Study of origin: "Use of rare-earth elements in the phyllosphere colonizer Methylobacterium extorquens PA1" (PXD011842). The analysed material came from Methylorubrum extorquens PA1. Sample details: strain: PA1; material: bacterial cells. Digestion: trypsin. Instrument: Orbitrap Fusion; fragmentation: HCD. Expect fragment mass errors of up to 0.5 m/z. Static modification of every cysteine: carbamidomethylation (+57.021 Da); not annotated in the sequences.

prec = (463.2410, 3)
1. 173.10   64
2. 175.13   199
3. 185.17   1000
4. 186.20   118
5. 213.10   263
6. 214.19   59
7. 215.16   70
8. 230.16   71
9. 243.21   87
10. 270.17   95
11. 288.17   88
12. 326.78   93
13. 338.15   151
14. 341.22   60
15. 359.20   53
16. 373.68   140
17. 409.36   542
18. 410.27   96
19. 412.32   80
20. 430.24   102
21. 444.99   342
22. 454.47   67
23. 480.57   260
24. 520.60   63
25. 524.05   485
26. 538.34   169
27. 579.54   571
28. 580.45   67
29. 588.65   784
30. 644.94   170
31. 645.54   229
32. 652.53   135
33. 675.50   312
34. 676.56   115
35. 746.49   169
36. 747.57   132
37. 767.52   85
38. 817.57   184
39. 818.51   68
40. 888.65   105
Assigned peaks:
  175.13 y1 +R
  409.36 y3 +PH
  538.34 y4 +E
  675.50 y5 +H
  746.49 y6 +A
  373.68 y6²⁺
  817.57 y7 +A
  888.65 y8 +A
  444.99 y8²⁺
  480.57 y9²⁺ +A
  524.05 y10²⁺ +S
  588.65 y11²⁺ +E
  644.94 y12²⁺ +L
  213.10 b2 +VL
  579.54 y11-H2O²⁺
  185.17 a2
  410.27 y3 13C
  676.56 y5 13C
  818.51 y7 13C
Best match: VLESAAAAHEPHR
Match confidence: almost certain
Modified residues: none | Molecular formula: C59H94N20O19 | Error: +0.5 ppm | Matched intensity: 75% | Bond coverage: 11 of 12 | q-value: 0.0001 | From protein: Arginine--tRNA ligase (argS, A9W7L3) | Protein positions: 507-519 | Species: Methylorubrum extorquens | Precursor neutral mass: 1386.701 Da | Order not shown by the fragments: P11-H12